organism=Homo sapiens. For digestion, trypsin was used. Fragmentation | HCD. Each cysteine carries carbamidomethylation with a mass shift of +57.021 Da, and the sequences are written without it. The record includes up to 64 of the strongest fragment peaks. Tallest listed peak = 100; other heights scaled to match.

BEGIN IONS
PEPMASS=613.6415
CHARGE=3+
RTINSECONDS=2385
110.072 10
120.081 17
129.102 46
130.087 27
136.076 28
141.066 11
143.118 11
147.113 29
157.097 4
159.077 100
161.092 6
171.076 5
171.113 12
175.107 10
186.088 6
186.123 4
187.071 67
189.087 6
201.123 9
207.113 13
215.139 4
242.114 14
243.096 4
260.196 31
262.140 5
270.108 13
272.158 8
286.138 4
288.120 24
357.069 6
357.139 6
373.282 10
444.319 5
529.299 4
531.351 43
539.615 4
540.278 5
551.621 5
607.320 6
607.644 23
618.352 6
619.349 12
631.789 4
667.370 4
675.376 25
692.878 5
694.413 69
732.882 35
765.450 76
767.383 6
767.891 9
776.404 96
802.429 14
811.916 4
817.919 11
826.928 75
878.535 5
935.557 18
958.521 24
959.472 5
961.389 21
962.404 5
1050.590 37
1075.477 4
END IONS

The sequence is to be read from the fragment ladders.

Precursor record: m/z 613.6415 | charge 3+ | neutral mass 1837.903 Da.

y ladder (C-terminus first), start = water + proton (19.018):
y1 147.113: +128.095 = K
y2 260.196: +113.083 = L/I
y3 373.282: +113.086 = L/I
y4 444.319: +71.037 = A
y5 531.351: +87.032 = S
y6 694.413: +163.062 = Y
y7 765.450: +71.037 = A
y8 878.535: +113.085 = L/I
y9 935.557: +57.022 = G
y10 1050.590: +115.033 = D
Whole peptide (MH+) minus the last y ion: 788.32 = an open gap

The b ions, taken from the N-terminus, build up from a proton (1.007):
b(n) 187.071: +186.064 = possibly W, or A + D, or E + G (order not shown)
b(n) 288.120: +101.049 = T
b(n) 961.389: +673.269 = an open gap

Across the two ladders, b 288.120 to the complement of y 1050.590: 501.21 = an open gap

Reading, N- to C-terminus: (186.064 Da)T(501.21 Da)DGLAYSALLK (unresolved stretches are given as masses). Read L as L or I.

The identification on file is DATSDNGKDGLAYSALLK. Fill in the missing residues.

186.064 = DA (calculated 186.064)
501.21 = SDNGK (calculated 501.218)
The peptide's calculated mass is 1837.906 Da.

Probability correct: 0.99
Fragment ions: y1-H2O 129.102 | y1-NH3 130.087 | immonium Y 136.076 | internal GL-CO 143.118 | y1 147.113 | a2 159.077 | internal TS-CO 161.092 | internal TS-H2O 171.076 | internal GL 171.113 | internal GK 186.123 | b2 187.071 | internal TS 189.087 | y2 260.196 | b3-H2O 270.108 | internal DGL 286.138 | b3 288.120 | b4-H2O 357.139 | y3 373.282 | y4 444.319 | y5 531.351 | y16+++ 551.621 | parent-H2O+++ 607.644 | y12++ 618.352 | y13++ 675.376 | y6 694.413 | y14++ 732.882 | y7 765.450 | y15-NH3++ 767.891 | y15++ 776.404 | y16-H2O++ 817.919 | y16++ 826.928 | y8 878.535 | y9 935.557 | b10 961.389 | y10 1050.590